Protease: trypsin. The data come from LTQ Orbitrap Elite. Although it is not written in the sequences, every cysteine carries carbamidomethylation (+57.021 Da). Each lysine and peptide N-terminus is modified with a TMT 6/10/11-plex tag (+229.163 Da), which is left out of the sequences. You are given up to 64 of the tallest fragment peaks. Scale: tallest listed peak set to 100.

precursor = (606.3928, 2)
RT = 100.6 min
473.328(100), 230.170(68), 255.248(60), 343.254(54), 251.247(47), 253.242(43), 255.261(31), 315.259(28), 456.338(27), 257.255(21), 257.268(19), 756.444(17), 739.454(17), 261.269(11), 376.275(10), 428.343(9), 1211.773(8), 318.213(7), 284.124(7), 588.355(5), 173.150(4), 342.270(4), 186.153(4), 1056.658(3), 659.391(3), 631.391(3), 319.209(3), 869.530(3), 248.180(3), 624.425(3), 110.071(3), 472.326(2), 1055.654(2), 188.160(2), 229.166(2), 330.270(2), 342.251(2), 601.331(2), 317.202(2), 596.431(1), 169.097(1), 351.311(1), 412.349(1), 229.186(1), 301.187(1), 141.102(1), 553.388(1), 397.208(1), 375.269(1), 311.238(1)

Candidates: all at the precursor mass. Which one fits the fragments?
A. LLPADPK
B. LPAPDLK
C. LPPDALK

LLPADPK, option A.

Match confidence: very strong, 99%
Peak annotations: PA-CO internal (141.102) | PA internal (169.097) | cleaved tag (230.170) | PAD internal (284.124) | a1+ (315.259) | b1+ (343.254) | y1+ (376.275) | LPAD internal (397.208) | a2+ (428.343) | b2+ (456.338) | y2+ (473.328) | b3+ (553.388) | y3+ (588.355) | a4+ (596.431) | b4+ (624.425) | y4+ (659.391) | b5+ (739.454) | y5+ (756.444) | y6+ (869.530) | precursor+ (1211.773)